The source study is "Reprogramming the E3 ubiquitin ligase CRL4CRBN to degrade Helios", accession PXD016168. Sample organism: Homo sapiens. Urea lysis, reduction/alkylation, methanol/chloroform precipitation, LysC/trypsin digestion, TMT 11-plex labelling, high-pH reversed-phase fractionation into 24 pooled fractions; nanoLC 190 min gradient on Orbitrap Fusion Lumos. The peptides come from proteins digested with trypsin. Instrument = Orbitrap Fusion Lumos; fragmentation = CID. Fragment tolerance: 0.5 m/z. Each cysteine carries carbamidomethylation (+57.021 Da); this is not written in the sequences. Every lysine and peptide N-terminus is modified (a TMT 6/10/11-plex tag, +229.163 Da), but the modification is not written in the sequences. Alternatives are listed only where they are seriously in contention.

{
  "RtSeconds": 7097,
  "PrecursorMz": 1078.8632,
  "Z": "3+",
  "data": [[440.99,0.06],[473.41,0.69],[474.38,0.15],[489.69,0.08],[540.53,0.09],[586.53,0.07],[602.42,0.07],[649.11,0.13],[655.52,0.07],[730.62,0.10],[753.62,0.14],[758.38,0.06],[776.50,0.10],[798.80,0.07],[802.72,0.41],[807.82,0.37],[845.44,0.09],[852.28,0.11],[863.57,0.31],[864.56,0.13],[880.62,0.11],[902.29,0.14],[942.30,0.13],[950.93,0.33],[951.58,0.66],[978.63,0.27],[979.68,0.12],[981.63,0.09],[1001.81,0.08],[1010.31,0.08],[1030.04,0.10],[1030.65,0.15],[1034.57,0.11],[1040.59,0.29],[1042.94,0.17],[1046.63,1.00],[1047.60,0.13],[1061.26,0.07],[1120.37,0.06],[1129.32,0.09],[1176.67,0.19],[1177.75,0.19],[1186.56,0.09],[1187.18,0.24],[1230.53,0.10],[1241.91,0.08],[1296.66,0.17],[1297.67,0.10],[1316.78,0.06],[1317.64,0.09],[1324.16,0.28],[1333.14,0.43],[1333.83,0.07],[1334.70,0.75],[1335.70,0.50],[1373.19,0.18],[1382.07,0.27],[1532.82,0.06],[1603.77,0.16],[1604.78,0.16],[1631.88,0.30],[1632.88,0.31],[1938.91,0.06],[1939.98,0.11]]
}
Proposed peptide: TASISSSPSEGTPTVGSYGCTPQS[Phospho]LPK [98%]
Theoretical neutral mass: 3233.5569 Da; Mass error: +3.4 ppm; Intensity explained: 69%; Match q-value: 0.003; Protein match: La-related protein 1 (LARP1, Q6PKG0); Residues: 845-871; Order not shown by the fragments: T1-I4, P8-E10, P13-T14, G16-S17, G19-C20, P22-Q23, P26-K27
Assignments:
1046.63  prec-H3PO4^3
1334.70  b12
473.41  y2
1335.70  b12+i
802.72  y12^2
950.93  y15^2
863.57  b7
1632.88  b15+i
1631.88  b15
1382.07  b25^2
978.63  y6
1177.75  b22^2 or y20-H2O^2
1176.67  b10
1296.66  y9
1603.77  y12
1604.78  y12+i
474.38  y2+i
902.29  y15-H3PO4^2 or y14^2
753.62  y12-H3PO4^2 or y4
649.11  y9^2
864.56  b7+i
979.68  y6+i
880.62  y6-H3PO4
852.28  y13^2
730.62  y10^2
776.50  b6
1030.04  y17^2
1230.53  y21^2
1297.67  y9+i
981.63  y7-H3PO4
1186.56  y20^2
540.53  y7^2
1129.32  b21^2 or y19-H2O^2
1241.91  b23^2
489.69  y6^2
1001.81  y16^2
602.42  b4
655.52  y4-H3PO4
586.53  y3
440.99  y6-H3PO4^2
1120.37  b21-H2O^2
1532.82  b14
1938.91  b18